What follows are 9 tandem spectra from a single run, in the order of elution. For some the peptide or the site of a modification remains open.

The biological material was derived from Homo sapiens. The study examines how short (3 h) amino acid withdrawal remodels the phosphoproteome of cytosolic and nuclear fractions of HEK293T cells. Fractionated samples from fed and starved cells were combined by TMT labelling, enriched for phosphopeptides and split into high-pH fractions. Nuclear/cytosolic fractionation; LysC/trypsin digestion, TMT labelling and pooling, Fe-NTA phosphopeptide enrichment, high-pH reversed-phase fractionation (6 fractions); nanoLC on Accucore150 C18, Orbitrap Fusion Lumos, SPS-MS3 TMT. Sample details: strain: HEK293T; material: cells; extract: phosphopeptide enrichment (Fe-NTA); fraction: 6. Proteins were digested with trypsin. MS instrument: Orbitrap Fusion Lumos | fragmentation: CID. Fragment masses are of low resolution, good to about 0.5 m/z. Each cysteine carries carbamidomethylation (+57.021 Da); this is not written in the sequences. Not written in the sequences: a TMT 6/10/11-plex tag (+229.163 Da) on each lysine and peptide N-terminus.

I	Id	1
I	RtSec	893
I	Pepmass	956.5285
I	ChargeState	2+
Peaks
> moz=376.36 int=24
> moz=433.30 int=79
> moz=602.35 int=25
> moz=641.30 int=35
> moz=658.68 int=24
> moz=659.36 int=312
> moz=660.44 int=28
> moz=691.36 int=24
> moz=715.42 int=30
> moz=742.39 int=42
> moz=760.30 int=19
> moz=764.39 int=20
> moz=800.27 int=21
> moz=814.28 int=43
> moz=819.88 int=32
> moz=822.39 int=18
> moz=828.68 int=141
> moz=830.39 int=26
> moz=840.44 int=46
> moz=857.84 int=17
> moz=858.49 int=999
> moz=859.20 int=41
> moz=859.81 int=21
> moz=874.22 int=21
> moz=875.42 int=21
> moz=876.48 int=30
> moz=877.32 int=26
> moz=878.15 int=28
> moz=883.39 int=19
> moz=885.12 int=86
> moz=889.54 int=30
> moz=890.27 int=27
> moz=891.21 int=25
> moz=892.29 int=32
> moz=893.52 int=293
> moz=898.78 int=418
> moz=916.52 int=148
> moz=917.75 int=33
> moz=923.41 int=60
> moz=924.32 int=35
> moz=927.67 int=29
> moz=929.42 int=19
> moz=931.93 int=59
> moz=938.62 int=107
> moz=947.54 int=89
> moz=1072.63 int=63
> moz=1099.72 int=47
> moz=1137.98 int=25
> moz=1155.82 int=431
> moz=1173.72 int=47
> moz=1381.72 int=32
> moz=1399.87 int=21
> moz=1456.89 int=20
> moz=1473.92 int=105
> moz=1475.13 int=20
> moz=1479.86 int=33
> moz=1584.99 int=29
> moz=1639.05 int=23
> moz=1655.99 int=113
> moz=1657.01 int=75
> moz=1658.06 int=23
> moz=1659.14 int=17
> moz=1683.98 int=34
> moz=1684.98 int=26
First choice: GSNNLKT[Phospho]PEGK, 99%
Bonds covered: 6 of 10 | Residues the ladder does not order: G1-N4, P8-E9
Explained peaks: 376.36 y1, 433.30 y2, 659.36 y4, 840.44 y5, 602.35 b4, 715.42 b5, 1072.63 b6, 1479.86 b9, 641.30 y4-H2O, 742.39 y5-H3PO4, 822.39 y5-H2O, 1099.72 y6-H3PO4, 764.39 y10-H3PO4^2+, 1155.82 b7-H3PO4, 1381.72 b9-H3PO4, 691.36 b9-H3PO4^2+, 947.54 precursor-H2O^2+, 660.44 y4 13C

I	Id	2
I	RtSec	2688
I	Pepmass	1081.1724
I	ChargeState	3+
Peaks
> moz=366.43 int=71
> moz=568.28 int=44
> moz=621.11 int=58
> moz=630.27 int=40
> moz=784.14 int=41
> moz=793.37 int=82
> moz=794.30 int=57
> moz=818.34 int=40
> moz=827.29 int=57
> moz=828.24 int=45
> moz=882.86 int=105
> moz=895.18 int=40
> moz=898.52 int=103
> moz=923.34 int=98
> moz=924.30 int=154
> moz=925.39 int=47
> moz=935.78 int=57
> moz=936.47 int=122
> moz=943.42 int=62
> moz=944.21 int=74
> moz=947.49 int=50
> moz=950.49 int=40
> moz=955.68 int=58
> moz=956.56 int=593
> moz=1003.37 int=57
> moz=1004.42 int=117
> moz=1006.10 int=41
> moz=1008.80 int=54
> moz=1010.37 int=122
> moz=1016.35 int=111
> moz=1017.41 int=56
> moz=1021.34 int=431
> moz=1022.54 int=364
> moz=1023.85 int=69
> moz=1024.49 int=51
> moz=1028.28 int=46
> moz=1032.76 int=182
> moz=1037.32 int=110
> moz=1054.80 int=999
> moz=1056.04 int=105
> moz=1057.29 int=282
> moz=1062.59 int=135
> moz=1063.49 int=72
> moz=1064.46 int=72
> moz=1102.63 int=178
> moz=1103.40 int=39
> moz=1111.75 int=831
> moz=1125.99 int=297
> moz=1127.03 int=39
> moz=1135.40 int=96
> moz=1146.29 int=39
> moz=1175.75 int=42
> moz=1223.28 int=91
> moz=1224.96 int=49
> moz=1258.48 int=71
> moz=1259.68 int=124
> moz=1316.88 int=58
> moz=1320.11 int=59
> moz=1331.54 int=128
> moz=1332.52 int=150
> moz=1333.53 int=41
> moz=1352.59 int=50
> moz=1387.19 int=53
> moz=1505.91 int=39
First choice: HGGSPQPLATT[Phospho]PLSQEPVNPPSEAS[Phospho]PTR, 65% or HGGSPQPLATT[Phospho]PLSQEPVNPPSEASPT[Phospho]R, 5% or HGGSPQPLAT[Phospho]TPLSQEPVNPPSEAS[Phospho]PTR, 5% or HGGSPQPLATTPLS[Phospho]QEPVNPPSEAS[Phospho]PTR, 5%
Localization is not certain.
Explained peaks for the leading candidate: 827.29 y7, 924.30 y8, 1021.34 y9, 1135.40 y10, 1331.54 y12, 943.42 y17^2+, 1224.96 y22^2+, 568.28 b4, 793.37 b6, 1175.75 b10, 923.34 y9-H3PO4, 1037.32 y10-H3PO4, 1332.52 y25-H3PO4^2+, 1258.48 b11-H3PO4, 955.68 b17-H3PO4^2+, 882.86 b15-NH3^2+ or b15-H2O^2+, 1004.42 b17^2+ or y9-NH3, 925.39 y8 13C

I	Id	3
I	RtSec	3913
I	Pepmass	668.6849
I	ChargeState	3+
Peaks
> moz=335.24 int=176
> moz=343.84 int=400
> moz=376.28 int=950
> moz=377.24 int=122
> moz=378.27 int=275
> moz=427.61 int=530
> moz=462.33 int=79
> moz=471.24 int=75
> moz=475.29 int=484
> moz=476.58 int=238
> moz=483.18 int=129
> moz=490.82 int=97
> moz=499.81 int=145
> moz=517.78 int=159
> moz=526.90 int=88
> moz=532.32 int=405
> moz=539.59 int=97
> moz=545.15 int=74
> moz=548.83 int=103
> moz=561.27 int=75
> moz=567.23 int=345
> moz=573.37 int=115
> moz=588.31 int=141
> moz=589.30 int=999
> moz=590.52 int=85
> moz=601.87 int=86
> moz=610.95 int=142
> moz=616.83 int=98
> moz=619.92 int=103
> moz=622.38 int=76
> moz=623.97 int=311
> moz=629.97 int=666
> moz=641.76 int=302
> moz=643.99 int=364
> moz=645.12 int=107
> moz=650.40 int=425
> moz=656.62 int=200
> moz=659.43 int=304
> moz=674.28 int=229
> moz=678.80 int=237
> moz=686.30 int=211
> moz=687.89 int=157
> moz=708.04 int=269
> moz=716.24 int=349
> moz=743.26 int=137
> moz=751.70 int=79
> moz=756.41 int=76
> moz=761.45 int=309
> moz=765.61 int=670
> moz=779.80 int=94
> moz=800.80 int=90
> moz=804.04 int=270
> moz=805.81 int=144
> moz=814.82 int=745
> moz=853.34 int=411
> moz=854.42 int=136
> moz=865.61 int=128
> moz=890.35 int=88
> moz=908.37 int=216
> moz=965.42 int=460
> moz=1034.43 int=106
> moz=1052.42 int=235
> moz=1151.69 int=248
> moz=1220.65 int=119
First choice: TETISFGSVS[Phospho]PGGVK, 99%
Bonds covered: 12 of 14 | Residues the ladder does not order: T1-T3
Explained peaks: 376.28 y1, 475.29 y2, 532.32 y3, 589.30 y4, 686.30 y5, 343.84 y5^2+, 853.34 y6, 476.58 y7^2+, 548.83 y9^2+, 622.38 y10^2+, 561.27 b3, 674.28 b4, 761.45 b5, 908.37 b6, 965.42 b7, 483.18 b7^2+, 1052.42 b8, 526.90 b8^2+, 1151.69 b9, 765.61 b13^2+, 814.82 b14^2+, 378.27 y6-H3PO4^2+, 471.24 y8-H3PO4^2+, 499.81 y9-H3PO4^2+, 573.37 y10-H3PO4^2+, 616.83 y11-H3PO4^2+, 890.35 b6-H2O, 517.78 b8-H2O^2+, 567.23 b9-H2O^2+, 1220.65 b10-H3PO4, 610.95 b10-H3PO4^2+, 659.43 b11-H3PO4^2+, 687.89 b12-H3PO4^2+, 716.24 b13-H3PO4^2+, 756.41 b13-H2O^2+, 805.81 b14-H2O^2+, 377.24 y1 13C, 854.42 y6 13C

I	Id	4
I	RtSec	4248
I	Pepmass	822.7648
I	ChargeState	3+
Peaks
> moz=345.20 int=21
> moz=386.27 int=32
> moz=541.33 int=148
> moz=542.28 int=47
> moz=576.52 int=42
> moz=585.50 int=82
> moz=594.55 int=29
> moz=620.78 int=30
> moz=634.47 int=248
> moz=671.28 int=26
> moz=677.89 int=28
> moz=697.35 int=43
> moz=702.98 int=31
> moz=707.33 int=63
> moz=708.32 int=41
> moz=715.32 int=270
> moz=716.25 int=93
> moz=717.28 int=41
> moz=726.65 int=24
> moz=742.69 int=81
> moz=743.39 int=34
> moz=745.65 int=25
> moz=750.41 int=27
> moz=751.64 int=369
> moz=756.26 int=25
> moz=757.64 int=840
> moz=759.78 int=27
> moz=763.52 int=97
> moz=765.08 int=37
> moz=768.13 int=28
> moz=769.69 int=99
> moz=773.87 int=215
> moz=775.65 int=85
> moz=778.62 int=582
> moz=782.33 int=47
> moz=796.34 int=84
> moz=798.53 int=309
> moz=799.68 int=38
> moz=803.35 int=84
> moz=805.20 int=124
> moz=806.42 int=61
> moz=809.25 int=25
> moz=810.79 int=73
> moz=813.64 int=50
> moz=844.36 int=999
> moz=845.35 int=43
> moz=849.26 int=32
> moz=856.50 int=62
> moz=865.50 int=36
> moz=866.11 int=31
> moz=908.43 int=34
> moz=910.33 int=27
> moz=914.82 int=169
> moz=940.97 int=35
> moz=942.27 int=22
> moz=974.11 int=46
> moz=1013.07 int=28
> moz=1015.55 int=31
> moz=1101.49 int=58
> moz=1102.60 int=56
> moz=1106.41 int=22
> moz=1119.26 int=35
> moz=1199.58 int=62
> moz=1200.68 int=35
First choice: DLSTS[Phospho]PKPSPIPS[Phospho]PVLGR, 60% or DLS[Phospho]TSPKPSPIPS[Phospho]PVLGR, 30% or DLST[Phospho]SPKPSPIPS[Phospho]PVLGR, 10%
Localization is not certain.
Explained peaks for the leading candidate: 541.33 y5, 805.20 y7, 1015.55 y9, 1199.58 y11, 910.33 b6, 634.47 b7^2+, 707.33 y7-H3PO4, 715.32 b5-H3PO4, 796.34 b5-NH3, 585.50 b7-H3PO4^2+, 914.82 b13-H3PO4^2+, 778.62 y13-H3PO4^2+ or y12^2+, 542.28 y5 13C, 716.25 b5-H3PO4 13C, 1200.68 y11 13C

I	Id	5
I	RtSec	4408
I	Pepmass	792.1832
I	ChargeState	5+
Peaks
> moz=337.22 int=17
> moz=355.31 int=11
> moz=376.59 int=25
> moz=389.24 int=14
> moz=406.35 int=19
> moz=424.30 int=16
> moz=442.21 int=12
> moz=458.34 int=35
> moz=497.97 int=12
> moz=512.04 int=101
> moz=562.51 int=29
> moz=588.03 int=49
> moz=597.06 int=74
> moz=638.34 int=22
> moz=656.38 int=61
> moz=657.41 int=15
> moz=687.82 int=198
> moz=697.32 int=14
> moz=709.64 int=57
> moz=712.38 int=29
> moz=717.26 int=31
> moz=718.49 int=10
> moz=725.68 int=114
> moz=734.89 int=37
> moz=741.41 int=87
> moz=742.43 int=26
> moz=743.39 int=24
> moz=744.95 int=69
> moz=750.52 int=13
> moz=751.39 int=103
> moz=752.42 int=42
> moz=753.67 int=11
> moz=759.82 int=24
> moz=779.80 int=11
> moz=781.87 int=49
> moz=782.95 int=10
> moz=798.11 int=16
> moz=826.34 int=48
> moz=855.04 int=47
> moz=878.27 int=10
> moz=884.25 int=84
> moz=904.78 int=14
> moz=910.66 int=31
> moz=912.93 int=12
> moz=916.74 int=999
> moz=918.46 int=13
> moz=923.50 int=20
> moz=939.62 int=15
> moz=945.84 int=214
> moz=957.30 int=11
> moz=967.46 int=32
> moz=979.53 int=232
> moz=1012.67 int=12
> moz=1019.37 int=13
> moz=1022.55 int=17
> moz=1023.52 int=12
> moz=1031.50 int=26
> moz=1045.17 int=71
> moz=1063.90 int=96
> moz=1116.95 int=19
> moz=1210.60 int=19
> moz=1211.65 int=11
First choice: DLPTIPGVTSPSSDEPPMEASQSHLRNS[Phospho]PEDK, 35% or DLPTIPGVTSPSSDEPPMEASQS[Phospho]HLRNSPEDK, 30% or DLPTIPGVTSPSSDEPPMEAS[Phospho]QSHLRNSPEDK, 10% or DLPTIPGVTS[Phospho]PSSDEPPMEASQSHLRNSPEDK, 5%
Localization is not certain.
Explained peaks for the leading candidate: 717.26 y4, 884.25 y5, 916.74 y22^3+, 945.84 y23^3+, 1063.90 y27^3+, 458.34 b2, 656.38 b4, 512.04 b8^2+, 638.34 b4-H2O, 751.39 b5-H2O, 741.41 a5 or b13^2+, 979.53 y25-H3PO4^3+ or y24^3+, 657.41 b4 13C, 752.42 b5-H2O 13C

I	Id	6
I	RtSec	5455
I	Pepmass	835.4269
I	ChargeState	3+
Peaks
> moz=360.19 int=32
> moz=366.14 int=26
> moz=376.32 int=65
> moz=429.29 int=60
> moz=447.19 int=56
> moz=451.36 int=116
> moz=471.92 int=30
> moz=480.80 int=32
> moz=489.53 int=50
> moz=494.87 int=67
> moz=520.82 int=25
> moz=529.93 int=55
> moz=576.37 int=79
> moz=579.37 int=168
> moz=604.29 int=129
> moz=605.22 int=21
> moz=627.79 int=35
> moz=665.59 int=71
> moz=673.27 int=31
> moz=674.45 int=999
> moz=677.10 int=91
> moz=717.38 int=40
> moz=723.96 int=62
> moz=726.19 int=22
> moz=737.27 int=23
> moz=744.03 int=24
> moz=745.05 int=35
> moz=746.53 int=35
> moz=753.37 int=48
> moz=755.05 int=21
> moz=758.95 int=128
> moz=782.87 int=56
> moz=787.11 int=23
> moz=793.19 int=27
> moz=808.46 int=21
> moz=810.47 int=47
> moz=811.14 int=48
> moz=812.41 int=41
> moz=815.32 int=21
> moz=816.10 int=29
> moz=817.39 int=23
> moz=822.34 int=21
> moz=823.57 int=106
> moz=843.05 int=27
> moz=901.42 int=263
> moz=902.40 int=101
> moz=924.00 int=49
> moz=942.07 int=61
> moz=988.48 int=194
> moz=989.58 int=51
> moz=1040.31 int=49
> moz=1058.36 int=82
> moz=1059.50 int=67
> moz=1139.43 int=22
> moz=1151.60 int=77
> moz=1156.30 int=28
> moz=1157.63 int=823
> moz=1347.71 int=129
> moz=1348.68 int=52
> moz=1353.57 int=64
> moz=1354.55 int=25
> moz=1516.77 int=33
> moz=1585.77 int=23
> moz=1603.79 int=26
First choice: SLS[Phospho]MDSQVPVYSPSIDLK, 60% or S[Phospho]LSMDSQVPVYSPSIDLK, 20% or SLSMDS[Phospho]QVPVYSPSIDLK, 15%
Localization is not certain.
Explained peaks for the leading candidate: 376.32 y1, 604.29 y3, 717.38 y4, 901.42 y6, 451.36 y6^2+, 988.48 y7, 494.87 y7^2+, 1151.60 y8, 576.37 y8^2+, 1347.71 y10, 674.45 y10^2+, 723.96 y11^2+, 1058.36 b7, 1157.63 b8, 627.79 b9^2+, 1353.57 b10, 677.10 b10^2+, 1516.77 b11, 758.95 b11^2+, 1603.79 b12, 1040.31 b7-H2O, 1139.43 b8-H2O, 753.37 b12-H3PO4^2+, 815.32 a5, 605.22 y3 13C, 902.40 y6 13C, 989.58 y7 13C, 1348.68 y10 13C, 1354.55 b10 13C

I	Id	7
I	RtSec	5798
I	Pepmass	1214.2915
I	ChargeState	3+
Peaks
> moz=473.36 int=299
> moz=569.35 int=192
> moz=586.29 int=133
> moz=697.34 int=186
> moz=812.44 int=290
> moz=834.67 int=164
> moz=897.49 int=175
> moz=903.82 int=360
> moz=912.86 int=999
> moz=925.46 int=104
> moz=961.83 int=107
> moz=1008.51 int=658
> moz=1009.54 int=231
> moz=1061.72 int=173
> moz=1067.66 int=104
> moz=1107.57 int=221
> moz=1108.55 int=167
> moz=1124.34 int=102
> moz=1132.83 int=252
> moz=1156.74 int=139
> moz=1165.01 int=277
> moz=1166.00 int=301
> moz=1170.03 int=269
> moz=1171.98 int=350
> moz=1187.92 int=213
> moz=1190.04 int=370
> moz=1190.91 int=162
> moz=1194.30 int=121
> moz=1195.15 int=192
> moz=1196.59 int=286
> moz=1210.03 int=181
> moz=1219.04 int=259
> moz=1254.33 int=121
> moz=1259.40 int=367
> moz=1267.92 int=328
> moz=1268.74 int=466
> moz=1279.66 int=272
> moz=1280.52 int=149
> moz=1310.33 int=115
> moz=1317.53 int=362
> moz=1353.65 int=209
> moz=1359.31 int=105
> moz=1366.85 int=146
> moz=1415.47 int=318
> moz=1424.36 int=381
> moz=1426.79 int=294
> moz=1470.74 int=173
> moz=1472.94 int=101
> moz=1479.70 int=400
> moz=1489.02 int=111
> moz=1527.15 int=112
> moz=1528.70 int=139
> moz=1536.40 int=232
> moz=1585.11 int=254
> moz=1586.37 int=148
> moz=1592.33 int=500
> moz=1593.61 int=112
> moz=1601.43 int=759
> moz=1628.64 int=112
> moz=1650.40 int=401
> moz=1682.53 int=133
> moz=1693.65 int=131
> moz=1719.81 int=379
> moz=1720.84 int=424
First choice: LPEQPVDVPSEIADSS[Phospho]MTRPQELPELPK, 55% or LPEQPVDVPSEIADS[Phospho]SMTRPQELPELPK, 30% or LPEQPVDVPSEIADSSMT[Phospho]RPQELPELPK, 10%
Localization is not certain.
Explained peaks for the leading candidate: 473.36 y2, 586.29 y3, 812.44 y5, 925.46 y6, 1279.66 y9, 834.67 y12^2+, 961.83 y14^2+, 1219.04 y19^2+, 1267.92 y20^2+, 1317.53 y21^2+, 1424.36 y23^2+, 1472.94 y24^2+, 1601.43 y26^2+, 697.34 b4, 1008.51 b7, 1107.57 b8, 1719.81 b14, 903.82 b15^2+, 1415.47 b23^2+, 1585.11 b26^2+, 1170.03 y19-H3PO4^2+, 1210.03 y19-H2O^2+, 1592.33 y26-H2O^2+, 1132.83 b19-H3PO4^2+, 1479.70 b25-H3PO4^2+, 569.35 b3 or y3-NH3, 1009.54 b7 13C, 1108.55 b8 13C, 1280.52 y9 13C, 1720.84 b14 13C

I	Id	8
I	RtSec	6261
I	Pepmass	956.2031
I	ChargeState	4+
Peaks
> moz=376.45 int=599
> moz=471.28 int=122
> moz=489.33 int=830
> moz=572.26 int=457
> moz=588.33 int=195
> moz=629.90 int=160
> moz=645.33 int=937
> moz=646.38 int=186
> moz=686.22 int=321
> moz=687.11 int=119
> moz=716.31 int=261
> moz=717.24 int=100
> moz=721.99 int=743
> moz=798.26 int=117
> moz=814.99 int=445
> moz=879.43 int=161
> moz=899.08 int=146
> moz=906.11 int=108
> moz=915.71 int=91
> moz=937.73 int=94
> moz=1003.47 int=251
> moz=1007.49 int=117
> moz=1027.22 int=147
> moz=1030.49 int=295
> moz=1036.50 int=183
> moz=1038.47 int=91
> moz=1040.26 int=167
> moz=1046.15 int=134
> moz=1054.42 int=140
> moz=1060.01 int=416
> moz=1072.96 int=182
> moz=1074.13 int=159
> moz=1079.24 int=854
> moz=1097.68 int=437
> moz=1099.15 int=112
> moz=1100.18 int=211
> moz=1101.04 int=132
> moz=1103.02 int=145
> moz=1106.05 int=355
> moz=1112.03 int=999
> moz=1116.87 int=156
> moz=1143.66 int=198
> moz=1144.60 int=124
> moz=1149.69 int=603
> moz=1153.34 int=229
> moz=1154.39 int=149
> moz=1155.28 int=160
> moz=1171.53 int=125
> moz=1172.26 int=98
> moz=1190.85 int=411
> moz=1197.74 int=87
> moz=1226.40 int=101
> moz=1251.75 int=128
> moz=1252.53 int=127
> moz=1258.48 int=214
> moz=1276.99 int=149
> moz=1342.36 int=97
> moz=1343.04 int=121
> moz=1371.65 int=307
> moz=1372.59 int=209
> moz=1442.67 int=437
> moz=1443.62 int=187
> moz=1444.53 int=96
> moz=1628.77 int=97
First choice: LGATPETDEDLAWDSDNDS[Phospho]SSSVLQYAGVLK, 30% or LGATPETDEDLAWDSDNDSSSS[Phospho]VLQYAGVLK, 20% or LGATPETDEDLAWDSDNDSS[Phospho]SSVLQYAGVLK, 15% or LGATPETDEDLAWDSDNDSSS[Phospho]SVLQYAGVLK, 15%
Localization is not certain.
Explained peaks for the leading candidate: 489.33 y2, 588.33 y3, 645.33 y4, 716.31 y5, 879.43 y6, 1007.49 y7, 1040.26 y17^2+, 1097.68 y18^2+, 1190.85 y19^2+, 1226.40 y20^2+, 471.28 b3, 572.26 b4, 798.26 b6, 629.90 b10^2+, 1371.65 b11, 1442.67 b12, 721.99 b12^2+, 1628.77 b13, 814.99 b13^2+, 1030.49 b17^2+, 1171.53 b19^2+, 1258.48 b10 or b21^2+, 646.38 y4 13C, 717.24 y5 13C, 1372.59 b11 13C, 1443.62 b12 13C

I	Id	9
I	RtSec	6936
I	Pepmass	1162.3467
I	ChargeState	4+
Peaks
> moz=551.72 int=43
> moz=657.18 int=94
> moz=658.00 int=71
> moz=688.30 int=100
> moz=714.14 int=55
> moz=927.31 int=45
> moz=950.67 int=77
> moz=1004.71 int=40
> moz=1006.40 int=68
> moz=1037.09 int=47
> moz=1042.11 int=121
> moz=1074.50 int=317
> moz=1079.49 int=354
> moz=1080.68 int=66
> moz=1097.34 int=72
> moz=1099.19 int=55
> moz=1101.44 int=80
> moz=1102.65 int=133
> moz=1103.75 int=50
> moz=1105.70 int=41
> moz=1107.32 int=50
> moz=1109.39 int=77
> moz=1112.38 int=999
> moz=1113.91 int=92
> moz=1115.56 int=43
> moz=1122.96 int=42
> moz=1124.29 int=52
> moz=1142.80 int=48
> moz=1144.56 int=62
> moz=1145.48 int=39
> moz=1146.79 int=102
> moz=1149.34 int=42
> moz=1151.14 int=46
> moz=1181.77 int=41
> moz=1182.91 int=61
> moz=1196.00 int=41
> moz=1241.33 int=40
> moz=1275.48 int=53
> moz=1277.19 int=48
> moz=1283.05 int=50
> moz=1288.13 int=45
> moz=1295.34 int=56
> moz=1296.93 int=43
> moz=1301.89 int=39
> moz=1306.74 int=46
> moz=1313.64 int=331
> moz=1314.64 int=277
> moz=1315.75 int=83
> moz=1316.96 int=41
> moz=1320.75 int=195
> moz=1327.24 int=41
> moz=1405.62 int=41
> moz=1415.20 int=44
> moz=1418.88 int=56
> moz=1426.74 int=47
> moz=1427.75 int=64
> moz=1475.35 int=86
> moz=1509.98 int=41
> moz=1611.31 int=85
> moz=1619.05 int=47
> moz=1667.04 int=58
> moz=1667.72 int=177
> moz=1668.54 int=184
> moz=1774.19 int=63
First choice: KYTLENKEEGS[Phospho]LSDTEADAVSGQLPDPTTNPSAGK, 30% or KY[Phospho]TLENKEEGSLSDTEADAVSGQLPDPTTNPSAGK, 15% or KYTLENKEEGSLS[Phospho]DTEADAVSGQLPDPTTNPSAGK, 15% or KYT[Phospho]LENKEEGSLSDTEADAVSGQLPDPTTNPSAGK, 10%
Localization is not certain.
Explained peaks for the leading candidate: 688.30 y5, 1101.44 y9, 1313.64 y11, 657.18 y11^2+, 1426.74 y12, 1074.50 b23^3+, 1667.72 b24^2+, 1112.38 b24^3+, 1283.05 b17-H3PO4^2+, 1079.49 b24-H3PO4^3+, 1667.04 b25-H3PO4^2+, 1314.64 y11 13C